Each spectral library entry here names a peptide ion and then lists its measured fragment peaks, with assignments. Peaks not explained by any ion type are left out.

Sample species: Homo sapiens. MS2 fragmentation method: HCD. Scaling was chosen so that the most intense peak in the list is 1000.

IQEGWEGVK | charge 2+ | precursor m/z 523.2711
129.103 : 41 = y1-H2O
130.087 : 38 = y1-NH3
147.113 : 87 = y1
159.092 : 20 = W immonium
214.156 : 32 = a2
225.124 : 262 = b2-NH3
240.098 : 11 = internal-QE-H2O
242.151 : 481 = b2
244.108 : 28 = internal-GW
246.181 : 10 = y2
258.109 : 34 = internal-QE
303.204 : 162 = y3
371.193 : 63 = b3
373.150 : 33 = internal-EGW
414.235 : 16 = y4-H2O
432.247 : 75 = y4
457.724 : 70 = y8-H2O^2+
618.333 : 31 = y5
675.348 : 299 = y6
786.381 : 123 = y7-H2O
804.391 : 1000 = y7
915.424 : 238 = y8-NH3
932.449 : 123 = y8
Match probability: 0.99

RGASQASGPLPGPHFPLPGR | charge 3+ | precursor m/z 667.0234
101.071 : 154 = Q immonium
110.071 : 328 = H immonium
120.080 : 522 = F immonium
175.118 : 333 = y1
216.097 : 496 = internal-GAS
252.132 : 88 = internal-PGP
312.164 : 144 = y3-NH3
320.660 : 88 = b7-H2O^2+
329.192 : 196 = y3
349.172 : 175 = b8-H2O^2+
389.189 : 123 = internal-PGPH
406.704 : 104 = b9^2+
460.757 : 155 = y8^2+
536.260 : 132 = internal-PGPHF
537.794 : 882 = y10^2+
539.329 : 1000 = y5
657.338 : 259 = b14^2+
686.398 : 409 = y6
715.346 : 659 = b8
730.868 : 77 = b15^2+
823.458 : 125 = y7
897.487 : 521 = a10
925.480 : 623 = b10
977.527 : 218 = y9
1074.583 : 481 = y10
1079.555 : 217 = b12
Match probability: 0.99